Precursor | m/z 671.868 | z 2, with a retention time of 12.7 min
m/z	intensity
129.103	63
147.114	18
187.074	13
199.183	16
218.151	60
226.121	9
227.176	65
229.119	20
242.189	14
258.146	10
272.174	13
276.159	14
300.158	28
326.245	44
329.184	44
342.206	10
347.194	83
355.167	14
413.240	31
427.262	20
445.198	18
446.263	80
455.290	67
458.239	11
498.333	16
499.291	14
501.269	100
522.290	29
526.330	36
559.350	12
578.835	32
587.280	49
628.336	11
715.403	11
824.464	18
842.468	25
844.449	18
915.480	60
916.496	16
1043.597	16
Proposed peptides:
1) GELKAETIPQEK 99%
PTMs: none | Formula: C58H99N15O21 | Theoretical neutral mass: 1341.7140 Da | Cleavages seen: 8 of 11 | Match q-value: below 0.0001 | Protein match: Pyruvate carboxylase subunit B (pycB, Q6M0D1) | Residues: 442-453 | Observed mass: 1341.721 Da | Stretches of unproven order: G1-E2, T7-I8, P9-Q10
Fragment ions: y(1) (147.114) | y(2) (276.159) | y(4) (501.269) | y(6) (715.403) | y(7) (844.449) | y(8) (915.480) | y(8)++ (458.239) | y(9) (1043.597) | y(9)++ (522.290) | y(10)++ (578.835) | b(2) (187.074) | b(3) (300.158) | b(5) (499.291) | b(6) (628.336) | b(8) (842.468) | y(1)-H2O (129.103) | y(2)-H2O (258.146) | b(8)-H2O (824.464) | int. KAE (329.184)

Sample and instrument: The study covers Nitratidesulfovibrio vulgaris str. Hildenborough and Methanococcus maripaludis S2. For digestion, trypsin was used. The instrument was Orbitrap Exploris 480, and the fragmentation method was HCD.